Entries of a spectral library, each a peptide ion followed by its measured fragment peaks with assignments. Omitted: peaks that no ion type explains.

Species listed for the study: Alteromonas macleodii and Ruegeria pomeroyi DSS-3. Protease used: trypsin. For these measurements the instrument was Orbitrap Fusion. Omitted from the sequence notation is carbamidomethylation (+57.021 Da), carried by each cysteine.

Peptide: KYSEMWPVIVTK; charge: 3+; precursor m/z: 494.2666
* 159.091; 100.0 (W immonium)
* 169.133; 19.3 (internal PV-CO)
* 185.164; 5.9 (internal VI-CO)
* 197.128; 30.1 (internal PV)
* 201.123; 3.6 (internal VT)
* 213.159; 6.7 (internal VI)
* 217.082; 4.8 (internal SE)
* 230.149; 4.5 (y2-H2O)
* 248.160; 21.3 (y2)
* 264.170; 3.8 (a2)
* 274.156; 2.0 (b2-H2O)
* 275.139; 1.4 (b2-NH3)
* 290.132; 1.6 (internal MW-CO)
* 292.165; 3.8 (b2)
* 296.195; 2.2 (internal IVT-H2O)
* 310.212; 29.6 (internal PVI)
* 314.208; 1.9 (internal IVT)
* 318.127; 2.8 (internal MW)
* 328.720; 16.5 (y6++)
* 347.228; 17.2 (y3)
* 348.122; 5.6 (internal SEM)
* 362.134; 3.2 (internal YSE-H2O)
* 379.199; 1.7 (b3)
* 380.145; 3.5 (internal YSE)
* 409.280; 10.0 (internal PVIV)
* 460.312; 19.3 (y4)
* 480.244; 1.5 (a4)
* 490.227; 3.1 (b4-H2O)
* 508.240; 6.8 (b4)
* 510.329; 4.0 (internal PVIVT)
* 511.184; 2.0 (internal YSEM)
* 559.380; 10.9 (y5)
* 611.282; 6.1 (a5)
* 621.266; 6.7 (b5-H2O)
* 638.425; 1.4 (y6-H2O)
* 639.279; 19.2 (b5)
* 656.432; 41.8 (y6)
* 797.365; 2.5 (a6)
* 807.349; 1.7 (b6-H2O)
* 825.359; 5.3 (b6)
Posterior probability: 99%

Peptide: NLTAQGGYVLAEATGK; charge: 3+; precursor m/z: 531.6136
* 157.133; 9.4 (internal LA-CO)
* 173.092; 15.6 (internal TA)
* 185.128; 11.6 (internal LA)
* 185.164; 13.9 (internal VL-CO)
* 186.123; 6.0 (y2-H2O)
* 200.103; 4.7 (internal AQ)
* 200.139; 52.0 (a2)
* 201.087; 15.6 (internal AE)
* 204.134; 28.4 (y2)
* 211.107; 4.7 (b2-NH3)
* 213.159; 9.1 (internal VL)
* 228.134; 22.8 (b2)
* 272.123; 9.3 (internal AEA)
* 278.113; 6.2 (internal GGY)
* 301.151; 5.7 (internal TAQ)
* 305.181; 45.6 (y3)
* 311.171; 10.2 (b3-H2O)
* 314.172; 6.7 (internal LAE)
* 329.183; 7.5 (b3)
* 358.208; 7.0 (y4-H2O)
* 376.218; 39.0 (y4)
* 382.207; 9.4 (b4-H2O)
* 487.251; 11.5 (y5-H2O)
* 505.261; 38.6 (y5)
* 558.287; 5.3 (y6-H2O)
* 576.298; 100.0 (y6)
* 624.308; 7.9 (b7-H2O)
* 625.294; 11.7 (b7-NH3)
* 642.318; 10.7 (b7)
* 671.369; 5.4 (y7-H2O)
* 689.381; 86.3 (y7)
* 777.387; 4.5 (a8)
* 787.371; 11.4 (b8-H2O)
* 788.452; 14.4 (y8)
* 805.380; 11.5 (b8)
* 887.426; 5.2 (b9-NH3)
* 904.449; 5.1 (b9)
* 1065.551; 9.1 (y11)
Posterior probability: 99%